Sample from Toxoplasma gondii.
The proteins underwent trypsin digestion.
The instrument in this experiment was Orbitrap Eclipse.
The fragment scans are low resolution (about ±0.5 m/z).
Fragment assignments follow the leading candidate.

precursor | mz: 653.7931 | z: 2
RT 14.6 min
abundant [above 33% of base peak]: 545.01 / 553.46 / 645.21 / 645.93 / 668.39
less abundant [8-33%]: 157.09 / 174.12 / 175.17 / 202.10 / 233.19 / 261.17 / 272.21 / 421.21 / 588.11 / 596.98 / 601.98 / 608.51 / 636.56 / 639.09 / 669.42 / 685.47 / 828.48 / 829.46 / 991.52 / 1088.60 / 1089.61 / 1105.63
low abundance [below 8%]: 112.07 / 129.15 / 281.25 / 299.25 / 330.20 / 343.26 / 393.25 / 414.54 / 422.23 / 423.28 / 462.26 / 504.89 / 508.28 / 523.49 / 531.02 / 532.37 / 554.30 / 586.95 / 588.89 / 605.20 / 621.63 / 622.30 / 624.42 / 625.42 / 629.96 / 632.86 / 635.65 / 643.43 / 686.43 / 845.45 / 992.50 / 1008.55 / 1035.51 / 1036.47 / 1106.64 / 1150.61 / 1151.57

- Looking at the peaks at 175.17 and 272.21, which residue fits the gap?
  Observed 97.04, residue mass 97.05, matched to proline (P).

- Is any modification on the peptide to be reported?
  Yes, this peptide carries carbamidomethylation on C5 and carbamidomethylation on C7.

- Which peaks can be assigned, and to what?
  {"175.17": "y1+ +R", "272.21": "y2+ +P", "685.47": "y5+ +PC[Carbamidomethyl]R", "343.26": "y5++", "845.45": "y6+ +C[Carbamidomethyl]", "423.28": "y6++", "1008.55": "y7+ +Y", "504.89": "y7++", "1105.63": "y8+ +P", "553.46": "y8++", "596.98": "y9++ +S", "202.10": "b2+ +NS", "299.25": "b3+ +P", "462.26": "b4+ +Y", "622.30": "b5+ +C[Carbamidomethyl]", "1035.51": "b8+ +PC[Carbamidomethyl]R", "157.09": "y1-H2O+", "668.39": "y5-NH3+", "828.48": "y6-NH3+", "991.52": "y7-NH3+", "1088.60": "y8-NH3+", "281.25": "b3-H2O+", "605.20": "b5-NH3+", "174.12": "a2+", "645.21": "prec-H2O++", "669.42": "y5-NH3+ isotope", "686.43": "y5+ isotope", "829.46": "y6-NH3+ isotope", "992.50": "y7-NH3+ isotope", "1036.47": "b8+ isotope", "1089.61": "y8-NH3+ isotope", "1106.64": "y8+ isotope"}

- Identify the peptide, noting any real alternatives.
  - NSPYC[Carbamidomethyl]PC[Carbamidomethyl]RPR (almost certain, 99%)

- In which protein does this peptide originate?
  Uncharacterized protein (TGME49_227000, S8F125), residues 766 to 775.

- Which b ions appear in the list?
  b2, b3, b4, b5 and b8.

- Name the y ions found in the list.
  y1, y2, y5, y6, y7, y8 and y9.

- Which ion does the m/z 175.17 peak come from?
  You are looking at y1+ at m/z 175.17, which corresponds to the last residue (R), charge 1+.